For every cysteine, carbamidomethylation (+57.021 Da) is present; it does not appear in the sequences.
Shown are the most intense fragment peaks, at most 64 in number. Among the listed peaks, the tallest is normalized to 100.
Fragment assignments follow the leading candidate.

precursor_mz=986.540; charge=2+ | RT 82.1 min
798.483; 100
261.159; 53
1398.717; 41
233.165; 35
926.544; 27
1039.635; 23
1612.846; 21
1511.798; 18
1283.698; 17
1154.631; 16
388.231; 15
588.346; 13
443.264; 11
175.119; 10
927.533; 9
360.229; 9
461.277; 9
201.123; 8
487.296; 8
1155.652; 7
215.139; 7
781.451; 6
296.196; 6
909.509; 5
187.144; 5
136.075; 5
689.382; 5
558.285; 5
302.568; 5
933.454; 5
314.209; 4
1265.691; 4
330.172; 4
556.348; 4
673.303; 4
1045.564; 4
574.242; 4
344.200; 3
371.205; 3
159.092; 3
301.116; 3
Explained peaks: y1 +R = 175.119, y3 +NV = 388.231, y4 +V = 487.296, y5 +T = 588.346, y7 +PL = 798.483, y8 +Q = 926.544, y9 +L = 1039.635, y10 +D = 1154.631, y11 +E = 1283.698, y12 +D = 1398.717, y13 +L = 1511.798, y14 +T = 1612.846, b2 +FL = 261.159, b3 +V = 360.229, b4 +T = 461.277, b6 +LD = 689.382, b8 +ED = 933.454, y3-NH3 = 371.205, y7-NH3 = 781.451, y8-NH3 = 909.509, y11-H2O = 1265.691, b4-H2O = 443.264, b5-H2O = 556.348, a2 = 233.165, internal-TL-CO = 187.144, internal-VT = 201.123, internal-TL = 215.139, internal-LVT-H2O = 296.196, internal-LVT = 314.209
Interpretation: FLVTLDEDLQPLTVNVR
Certainty: secure, 99%
Could also be: nothing close
Modifications: none; Explained intensity: 90%; Cleavages seen: 13 of 16; From protein: 26S proteasome regulatory subunit RPN1 (ASPBRDRAFT_128498, A0A1L9UFP5); Location: 831-847; Protein's organism: Aspergillus brasiliensis; Residues the ladder does not order: F1-L2, P11-L12, N15-V16

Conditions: Sample: Aspergillus brasiliensis CBS 101740. Recorded for this sample: strain: CBS 101740; material: conidia; treatment: untreated control; dose: 0 J/cm2. Digested with trypsin. Instrument of acquisition: Q Exactive HF.